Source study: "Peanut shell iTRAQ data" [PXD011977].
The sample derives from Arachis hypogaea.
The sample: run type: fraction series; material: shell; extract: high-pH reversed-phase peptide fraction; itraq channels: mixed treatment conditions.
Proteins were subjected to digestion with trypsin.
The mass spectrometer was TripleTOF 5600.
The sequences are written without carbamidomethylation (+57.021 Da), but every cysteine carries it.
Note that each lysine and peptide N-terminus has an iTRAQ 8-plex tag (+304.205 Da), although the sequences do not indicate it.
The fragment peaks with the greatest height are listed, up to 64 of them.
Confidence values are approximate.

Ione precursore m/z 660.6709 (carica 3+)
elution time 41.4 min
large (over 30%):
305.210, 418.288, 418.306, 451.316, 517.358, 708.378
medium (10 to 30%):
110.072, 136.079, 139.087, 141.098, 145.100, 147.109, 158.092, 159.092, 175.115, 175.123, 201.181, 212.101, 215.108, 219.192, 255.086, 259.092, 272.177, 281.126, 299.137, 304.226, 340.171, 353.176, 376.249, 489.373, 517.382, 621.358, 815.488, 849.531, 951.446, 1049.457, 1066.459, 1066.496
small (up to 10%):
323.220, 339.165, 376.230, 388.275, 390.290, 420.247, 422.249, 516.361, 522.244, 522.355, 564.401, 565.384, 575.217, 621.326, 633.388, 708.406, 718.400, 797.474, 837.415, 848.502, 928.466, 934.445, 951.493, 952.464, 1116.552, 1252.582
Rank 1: LVPNSVDNESFWLR - 99%
Molecular formula: C83[13C]7H138N23[15N]O26
Monoisotopic mass: 1979.0419 Da
Precursor error: -25.8 ppm
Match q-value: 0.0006
Neutral mass: 1978.991 Da
Stretches of unproven order: P3-N4, F11-L13
Fragment annotation:
b1: 418.288
b2: 517.358
intact tag: 305.210
y5: 708.378
imm(W): 159.092
y7: 951.446
y8: 1066.496
y1: 175.115
b5: 815.488
y8-NH3: 1049.457
a2: 489.373
y4: 621.358
y1-NH3: 158.092
y10: 1252.582
b5-H2O: 797.474
y6: 837.415
y7-NH3: 934.445